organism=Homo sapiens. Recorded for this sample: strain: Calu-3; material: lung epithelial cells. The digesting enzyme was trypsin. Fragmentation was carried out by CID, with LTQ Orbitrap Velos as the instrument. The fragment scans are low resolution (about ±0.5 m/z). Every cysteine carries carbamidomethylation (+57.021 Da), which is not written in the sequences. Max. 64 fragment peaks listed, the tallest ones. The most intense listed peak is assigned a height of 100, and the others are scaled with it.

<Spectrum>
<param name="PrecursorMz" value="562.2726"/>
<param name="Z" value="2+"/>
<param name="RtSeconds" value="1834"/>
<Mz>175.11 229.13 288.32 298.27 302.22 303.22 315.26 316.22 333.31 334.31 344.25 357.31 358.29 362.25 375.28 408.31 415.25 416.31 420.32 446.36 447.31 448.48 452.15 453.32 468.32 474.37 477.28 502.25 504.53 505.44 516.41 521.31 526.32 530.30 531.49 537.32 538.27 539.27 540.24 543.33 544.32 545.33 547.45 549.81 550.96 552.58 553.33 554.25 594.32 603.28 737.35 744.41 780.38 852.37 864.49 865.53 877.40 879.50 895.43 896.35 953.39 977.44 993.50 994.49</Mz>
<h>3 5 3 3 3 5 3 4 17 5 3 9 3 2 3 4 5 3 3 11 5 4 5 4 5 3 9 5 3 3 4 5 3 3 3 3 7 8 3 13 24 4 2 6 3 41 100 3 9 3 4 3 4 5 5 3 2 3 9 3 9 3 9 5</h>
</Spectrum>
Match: GLTDSETCLK
Conf.: 99%
Competing matches: none close
PTMs: only the fixed ones
Precursor mass error: +7.1 ppm
Matched intensity: 35%
Backbone bonds with an ion: 8 of 9
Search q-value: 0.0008
Source protein: Mucin-5AC (MUC5AC, P98088)
Protein positions: 479-488
Taxon: Homo sapiens
Precursor neutral mass: 1122.531 Da
Cleavage: one end was not made by the enzyme
Residues the ladder does not order: G1-L2
Ion assignments:
420.32	y3
521.31	y4
737.35	y6
852.37	y7
953.39	y8
477.28	y8++
474.37	b5
603.28	b6
864.49	b8
977.44	b9
446.36	a5
553.33	precursor-H2O++
865.53	b8 13C